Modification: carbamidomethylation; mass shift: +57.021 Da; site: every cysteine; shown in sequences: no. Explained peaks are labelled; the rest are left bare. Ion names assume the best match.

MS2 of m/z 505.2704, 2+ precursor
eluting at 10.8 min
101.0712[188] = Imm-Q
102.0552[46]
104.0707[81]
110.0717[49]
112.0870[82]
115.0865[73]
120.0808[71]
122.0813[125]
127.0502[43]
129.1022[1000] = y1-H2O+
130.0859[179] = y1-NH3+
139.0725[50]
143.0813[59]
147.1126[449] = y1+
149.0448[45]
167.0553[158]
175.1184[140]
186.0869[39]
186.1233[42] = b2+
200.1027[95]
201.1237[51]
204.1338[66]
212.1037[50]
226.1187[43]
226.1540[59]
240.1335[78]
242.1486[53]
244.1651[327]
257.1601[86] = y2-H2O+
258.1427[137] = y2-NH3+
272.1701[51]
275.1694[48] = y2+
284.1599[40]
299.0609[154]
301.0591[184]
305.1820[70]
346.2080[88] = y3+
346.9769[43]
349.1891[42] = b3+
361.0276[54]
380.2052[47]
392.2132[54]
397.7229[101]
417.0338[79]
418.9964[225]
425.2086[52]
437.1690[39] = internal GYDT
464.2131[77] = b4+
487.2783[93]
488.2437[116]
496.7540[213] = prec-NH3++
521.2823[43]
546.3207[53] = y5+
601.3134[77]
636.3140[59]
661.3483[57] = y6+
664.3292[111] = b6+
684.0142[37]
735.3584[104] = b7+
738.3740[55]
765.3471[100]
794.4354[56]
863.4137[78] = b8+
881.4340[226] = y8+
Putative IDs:
1. KGYDTVAQK: very strong
Mods: none
Share of listed intensity explained: 47%
Backbone bonds with an ion: 7 of 8
Precursor neutral mass: 1008.526 Da

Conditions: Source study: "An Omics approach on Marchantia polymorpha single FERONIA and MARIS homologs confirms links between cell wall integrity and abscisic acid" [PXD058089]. The biological material was derived from Marchantia polymorpha. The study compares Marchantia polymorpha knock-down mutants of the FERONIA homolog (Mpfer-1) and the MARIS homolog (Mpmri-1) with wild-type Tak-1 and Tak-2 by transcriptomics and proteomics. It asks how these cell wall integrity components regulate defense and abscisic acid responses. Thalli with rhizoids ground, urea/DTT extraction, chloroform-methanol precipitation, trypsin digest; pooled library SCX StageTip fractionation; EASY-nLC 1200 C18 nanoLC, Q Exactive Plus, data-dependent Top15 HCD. Sample conditions: run type: fraction series; material: thallus with rhizoids; pooled conditions: Tak-1, Tak-2, Mpfer-1, Mpmri-1; extract: strong cation exchange fractionation; fraction: SCX fraction 6. Digestion: trypsin. Tandem mass spectra were obtained on Q Exactive Plus by means of HCD fragmentation.